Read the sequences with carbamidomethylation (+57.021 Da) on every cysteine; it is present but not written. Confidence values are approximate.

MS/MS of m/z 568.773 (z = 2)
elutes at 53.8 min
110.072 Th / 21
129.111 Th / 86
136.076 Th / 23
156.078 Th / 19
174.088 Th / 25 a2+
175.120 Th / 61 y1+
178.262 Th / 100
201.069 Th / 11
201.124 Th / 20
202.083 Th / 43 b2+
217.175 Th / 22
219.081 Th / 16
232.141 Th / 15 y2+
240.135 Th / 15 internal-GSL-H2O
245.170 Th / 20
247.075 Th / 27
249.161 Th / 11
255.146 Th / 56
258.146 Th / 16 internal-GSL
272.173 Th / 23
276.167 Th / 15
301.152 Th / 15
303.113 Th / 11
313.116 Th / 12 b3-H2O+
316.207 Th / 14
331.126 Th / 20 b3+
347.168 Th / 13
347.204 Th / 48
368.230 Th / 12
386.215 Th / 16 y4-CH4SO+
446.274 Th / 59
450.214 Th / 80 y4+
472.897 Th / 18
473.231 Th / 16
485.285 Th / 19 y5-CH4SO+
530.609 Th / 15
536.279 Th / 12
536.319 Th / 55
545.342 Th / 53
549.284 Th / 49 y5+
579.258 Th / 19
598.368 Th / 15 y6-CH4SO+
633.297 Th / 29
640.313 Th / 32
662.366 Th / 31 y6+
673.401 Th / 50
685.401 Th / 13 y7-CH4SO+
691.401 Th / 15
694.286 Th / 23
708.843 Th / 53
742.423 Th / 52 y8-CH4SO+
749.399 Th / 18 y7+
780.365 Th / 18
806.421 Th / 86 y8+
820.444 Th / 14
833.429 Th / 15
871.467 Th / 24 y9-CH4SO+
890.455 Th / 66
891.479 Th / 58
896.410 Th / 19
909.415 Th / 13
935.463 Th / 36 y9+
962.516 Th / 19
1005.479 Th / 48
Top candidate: NSEGSLVAM(ox)GR
Est. probability: 99%
Modified residues: oxidation on M9 | Chemical formula: C44H77N15O18S | Explained intensity: 33% | Backbone bonds with an ion: 8 of 10 | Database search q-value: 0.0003 | Source protein: DNA-directed RNA polymerase subunit beta' (rpoC, Q2K9M3) | Measured neutral mass: 1135.531 Da | Residues whose order the peaks leave open: N1-S2, A8-M9

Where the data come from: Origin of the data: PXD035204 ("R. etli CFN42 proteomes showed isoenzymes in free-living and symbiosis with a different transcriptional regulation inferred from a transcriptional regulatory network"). The biological source of the sample is Rhizobium etli CFN 42. Conditions of this sample: strain: CFN42; material: free-living cells; setting: free-living culture; time: 6 h growth; medium: minimal medium with ammonium chloride and succinate. Digested with trypsin. Acquired on LTQ with HCD.